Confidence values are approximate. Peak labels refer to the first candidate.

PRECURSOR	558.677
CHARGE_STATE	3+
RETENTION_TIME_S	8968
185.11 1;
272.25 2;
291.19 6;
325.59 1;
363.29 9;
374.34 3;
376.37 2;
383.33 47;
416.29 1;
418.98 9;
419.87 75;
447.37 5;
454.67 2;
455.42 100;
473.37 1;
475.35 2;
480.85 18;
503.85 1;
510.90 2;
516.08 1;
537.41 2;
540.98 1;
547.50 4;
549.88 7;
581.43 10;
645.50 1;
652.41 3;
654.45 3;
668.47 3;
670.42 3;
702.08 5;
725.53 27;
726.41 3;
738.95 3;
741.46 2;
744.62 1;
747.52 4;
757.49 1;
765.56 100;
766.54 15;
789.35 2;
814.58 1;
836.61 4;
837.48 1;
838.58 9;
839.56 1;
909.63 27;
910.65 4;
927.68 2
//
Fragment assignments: 272.25 [y2] | 581.43 [y5] | 291.19 [y5(2+)] | 668.47 [y6] | 765.56 [y7] | 383.33 [y7(2+)] | 836.61 [y8] | 418.98 [y8(2+)] | 475.35 [y9(2+)] | 654.45 [b4] | 725.53 [b5] | 363.29 [b5(2+)] | 838.58 [b6] | 419.87 [b6(2+)] | 909.63 [b7] | 455.42 [b7(2+)] | 547.50 [b9(2+)] | 702.08 [b12(2+)] | 747.52 [y7-H2O] | 374.34 [y7-H2O(2+)] | 537.41 [b3-H2O] | 726.41 [b5+i] | 766.54 [y7+i] | 837.48 [y8+i] | 839.56 [b6+i] | 910.65 [b7+i]
Putative peptide: (+229.16)-VEPVALAPSPVIPR (0.99)
Modified residues: a TMT 6/10/11-plex tag on the N-terminus
Formula: C75[13C]4H133N18[15N]O20
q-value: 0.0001
Protein match: Transcription initiation factor TFIID subunit 3 (TAF3, Q5VWG9)
Residues: 747-760
Taxon: Homo sapiens
Order not shown by the fragments: V1-V4, P10-I12, P13-R14

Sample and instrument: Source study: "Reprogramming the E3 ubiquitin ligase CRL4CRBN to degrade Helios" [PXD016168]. Organism of origin: Homo sapiens. Sample conditions: run type: fraction series; strain: Jurkat; material: cells; health: T-cell acute lymphoblastic leukemia cell line; time: 4 hours; tmt channels: vehicle (DMSO) x3, ALV1 1 µM, ALV2 1 µM; fraction: 21. Protease: trypsin. The measurements used Orbitrap Fusion Lumos as the mass spectrometer and CID for fragmentation. MS2 resolution: low (0.5 m/z tolerance).